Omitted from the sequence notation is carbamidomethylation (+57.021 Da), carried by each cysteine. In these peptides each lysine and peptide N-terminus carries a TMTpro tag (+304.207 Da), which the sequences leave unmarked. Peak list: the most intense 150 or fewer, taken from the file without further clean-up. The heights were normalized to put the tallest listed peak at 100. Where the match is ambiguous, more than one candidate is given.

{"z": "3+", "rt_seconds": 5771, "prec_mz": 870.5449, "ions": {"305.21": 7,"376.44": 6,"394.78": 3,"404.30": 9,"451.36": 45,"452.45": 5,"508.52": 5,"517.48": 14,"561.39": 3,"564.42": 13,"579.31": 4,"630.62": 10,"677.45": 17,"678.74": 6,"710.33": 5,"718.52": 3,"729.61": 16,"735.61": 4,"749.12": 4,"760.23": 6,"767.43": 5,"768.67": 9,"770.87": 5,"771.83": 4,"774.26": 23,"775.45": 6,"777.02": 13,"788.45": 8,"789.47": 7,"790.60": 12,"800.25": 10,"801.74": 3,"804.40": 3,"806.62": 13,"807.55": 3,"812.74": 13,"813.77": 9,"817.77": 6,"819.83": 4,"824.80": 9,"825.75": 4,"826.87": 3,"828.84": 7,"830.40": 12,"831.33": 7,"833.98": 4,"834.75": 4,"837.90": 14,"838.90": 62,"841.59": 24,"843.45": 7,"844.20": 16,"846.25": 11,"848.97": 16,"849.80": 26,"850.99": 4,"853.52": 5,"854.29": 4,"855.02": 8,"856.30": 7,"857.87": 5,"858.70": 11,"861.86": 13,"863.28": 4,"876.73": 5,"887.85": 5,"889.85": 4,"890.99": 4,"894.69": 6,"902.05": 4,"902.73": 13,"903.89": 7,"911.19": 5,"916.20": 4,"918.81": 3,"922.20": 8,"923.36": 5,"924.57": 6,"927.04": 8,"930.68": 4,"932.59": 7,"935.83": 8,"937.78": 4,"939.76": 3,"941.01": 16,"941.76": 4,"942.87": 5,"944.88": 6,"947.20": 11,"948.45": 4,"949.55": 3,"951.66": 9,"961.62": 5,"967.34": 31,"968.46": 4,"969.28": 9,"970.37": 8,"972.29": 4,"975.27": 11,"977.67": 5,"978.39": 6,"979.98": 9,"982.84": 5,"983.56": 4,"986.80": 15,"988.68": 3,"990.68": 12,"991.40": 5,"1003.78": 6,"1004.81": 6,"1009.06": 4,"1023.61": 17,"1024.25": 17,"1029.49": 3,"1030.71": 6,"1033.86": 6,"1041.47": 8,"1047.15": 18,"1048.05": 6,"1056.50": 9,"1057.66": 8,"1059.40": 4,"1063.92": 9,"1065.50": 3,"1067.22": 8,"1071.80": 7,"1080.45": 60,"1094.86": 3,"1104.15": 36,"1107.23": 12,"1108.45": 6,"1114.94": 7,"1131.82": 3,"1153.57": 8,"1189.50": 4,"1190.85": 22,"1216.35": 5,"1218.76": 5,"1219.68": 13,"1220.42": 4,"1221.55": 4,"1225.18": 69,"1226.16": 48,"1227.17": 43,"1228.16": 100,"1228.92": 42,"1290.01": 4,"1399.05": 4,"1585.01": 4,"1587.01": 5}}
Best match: VILVQEAGKQEELIK
Assignment confidence: 99%
Next best: n/a
PTMs: only the fixed ones
Formula: C100[13C]21H208N22[15N]6O33
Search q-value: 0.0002
Protein match: Protein ECT2 (ECT2, Q9H8V3)
Location: 53-67
Labelled peaks:
451.36 → y(1)
564.42 → y(2)
677.45 → y(3)
806.62 → y(4)
777.02 → y(8)++
812.74 → y(9)++
941.01 → y(11)++
990.68 → y(12)++
1047.15 → y(13)++
1104.15 → y(14)++
404.30 → b(1)
517.48 → b(2)
630.62 → b(3)
729.61 → b(4)
986.80 → b(6)
774.26 → b(9)++
902.73 → b(11)++
967.34 → b(12)++
1023.61 → b(13)++
1080.45 → b(14)++
452.45 → y(1) isotope
807.55 → y(4) isotope

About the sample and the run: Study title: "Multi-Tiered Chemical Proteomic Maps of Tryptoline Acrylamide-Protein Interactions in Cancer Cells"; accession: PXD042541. The specimen is from Homo sapiens. Human cancer cells treated with alkynylated stereoprobes; labelled proteins enriched and analysed by multiplexed chemoproteomic LC-MS/MS on Orbitrap Fusion/Eclipse. Sample conditions: strain: Ramos; material: cells. Digested with trypsin. Frag. method: CID. MS2 resolution: low (0.5 m/z tolerance).